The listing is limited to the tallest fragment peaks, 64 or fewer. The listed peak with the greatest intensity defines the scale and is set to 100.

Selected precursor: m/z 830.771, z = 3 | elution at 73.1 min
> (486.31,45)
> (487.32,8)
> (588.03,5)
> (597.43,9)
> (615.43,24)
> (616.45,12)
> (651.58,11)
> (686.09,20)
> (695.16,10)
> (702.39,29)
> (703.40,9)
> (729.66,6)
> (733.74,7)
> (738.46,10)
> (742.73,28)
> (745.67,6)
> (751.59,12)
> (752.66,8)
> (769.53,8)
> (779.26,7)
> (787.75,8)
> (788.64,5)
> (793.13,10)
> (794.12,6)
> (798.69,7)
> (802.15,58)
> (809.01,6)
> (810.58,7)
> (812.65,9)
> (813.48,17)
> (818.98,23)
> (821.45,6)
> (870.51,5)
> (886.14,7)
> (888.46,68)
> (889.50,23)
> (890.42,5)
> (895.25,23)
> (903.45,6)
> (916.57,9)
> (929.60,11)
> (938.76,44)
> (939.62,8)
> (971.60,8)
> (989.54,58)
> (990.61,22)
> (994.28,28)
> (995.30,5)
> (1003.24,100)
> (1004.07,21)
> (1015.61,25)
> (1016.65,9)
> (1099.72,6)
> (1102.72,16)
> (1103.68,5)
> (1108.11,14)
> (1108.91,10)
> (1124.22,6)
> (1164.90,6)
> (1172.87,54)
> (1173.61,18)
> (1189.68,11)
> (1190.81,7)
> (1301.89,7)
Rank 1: ILDAKDLFVSQASLTGESEPIEK
Estimated confidence: 99%
PTMs: none; Elemental formula: C110H180N26O39; Share of listed intensity explained: 77%; Observed mass: 2489.291 Da; Order taken from the database: I1-L7, S10-A12, S13-L14, G16-E17, P20-I21
Peak identities:
* 486.31 = y4
* 487.32 = y4 isotope
* 615.43 = y5
* 616.45 = y5 isotope
* 651.58 = b12++
* 686.09 = b13-H2O++ or y13-H2O++
* 695.16 = b13++ or y13++
* 702.39 = y6
* 703.40 = y6 isotope
* 738.46 = y14++
* 751.59 = b14++
* 769.53 = b7
* 793.13 = b15-H2O++ or y22+++
* 802.15 = b15++
* 813.48 = y7-H2O
* 821.45 = b16-H2O++
* 870.51 = y8-H2O
* 886.14 = b17-H2O++
* 888.46 = y8
* 889.50 = y8 isotope
* 895.25 = b17++
* 916.57 = b8
* 929.60 = b18-H2O++
* 938.76 = b18++
* 971.60 = y9-H2O
* 989.54 = y9
* 990.61 = y9 isotope
* 994.28 = b19-H2O++
* 1003.24 = b19++
* 1015.61 = b9
* 1016.65 = b9 isotope
* 1102.72 = b10 or y10
* 1108.11 = b21++
* 1172.87 = b22++
* 1189.68 = y11
* 1190.81 = y11 isotope
* 1301.89 = b12

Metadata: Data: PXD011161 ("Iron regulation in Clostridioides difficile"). In terms of species, the sample is from Clostridioides difficile 050-P50-2011. Cells lysed by sonication in urea/thiourea/CHAPS buffer, acetone precipitation, SDS-PAGE with lanes cut into 10 slices, in-gel trypsin digestion; nanoLC (self-packed C18, 80 min acetic acid/acetonitrile gradient) on an Orbitrap Elite. The sample: material: cells (cytoplasmic proteome); genotype: wild type; treatment: high iron; dose: 15 µM iron; time: exponential growth phase; medium: Clostridium difficile minimal medium (CDMM). Digestion was done with trypsin. Spectra were acquired by CID fragmentation; the instrument was LTQ Orbitrap Elite. Fragment tolerance: 0.5 m/z.